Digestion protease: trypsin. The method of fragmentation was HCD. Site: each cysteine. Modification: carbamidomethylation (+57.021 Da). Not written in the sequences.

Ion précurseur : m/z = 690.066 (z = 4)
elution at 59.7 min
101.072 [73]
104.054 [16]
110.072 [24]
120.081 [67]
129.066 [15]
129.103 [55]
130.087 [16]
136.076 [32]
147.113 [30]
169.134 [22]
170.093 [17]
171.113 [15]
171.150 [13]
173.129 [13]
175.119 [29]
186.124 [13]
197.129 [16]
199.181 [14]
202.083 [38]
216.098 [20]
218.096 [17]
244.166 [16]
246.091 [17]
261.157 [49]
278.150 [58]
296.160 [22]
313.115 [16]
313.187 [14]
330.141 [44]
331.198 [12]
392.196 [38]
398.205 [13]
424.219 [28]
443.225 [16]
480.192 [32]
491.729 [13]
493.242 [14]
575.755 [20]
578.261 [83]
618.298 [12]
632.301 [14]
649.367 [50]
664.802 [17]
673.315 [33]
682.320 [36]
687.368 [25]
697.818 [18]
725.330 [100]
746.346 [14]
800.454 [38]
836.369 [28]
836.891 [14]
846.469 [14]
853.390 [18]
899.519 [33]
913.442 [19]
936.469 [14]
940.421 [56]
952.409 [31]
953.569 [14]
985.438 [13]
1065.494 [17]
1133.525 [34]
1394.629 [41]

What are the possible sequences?
SNQLFN(deam)GHGGHIMPPTQSQFGEMGGK, 99%

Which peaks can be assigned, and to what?
- 147.113: y1
- 261.157: y3
- 392.196: y4
- 578.261: y6
- 725.330: y7
- 853.390: y8
- 940.421: y9
- 682.320: y13 2+
- 202.083: b2
- 330.141: b3
- 443.225: b4
- 575.755: b11 2+
- 632.301: b12 2+
- 1394.629: b13
- 697.818: b13 2+
- 746.346: b14 2+
- 129.103: y1-H2O
- 130.087: y1-NH3
- 186.124: y2-H2O
- 836.369: y8-NH3
- 673.315: y13-H2O 2+
- 313.115: b3-NH3
- 216.098: int. QS
- 246.091: int. MGG
- 278.150: int. PPT-H2O
- 296.160: int. PPT
- 424.219: int. PPTQ
- 101.072: Q immonium
- 104.054: M immonium
- 110.072: H immonium
- 120.081: F immonium

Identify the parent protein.
Eukaryotic translation initiation factor 4 gamma 2 (EIF4G2, P78344), residues 403 to 428.

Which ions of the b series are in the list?
b2, b3, b4, b11, b12, b13 and b14.

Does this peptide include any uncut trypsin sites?
No.

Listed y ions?
y1, y3, y4, y6, y7, y8, y9 and y13.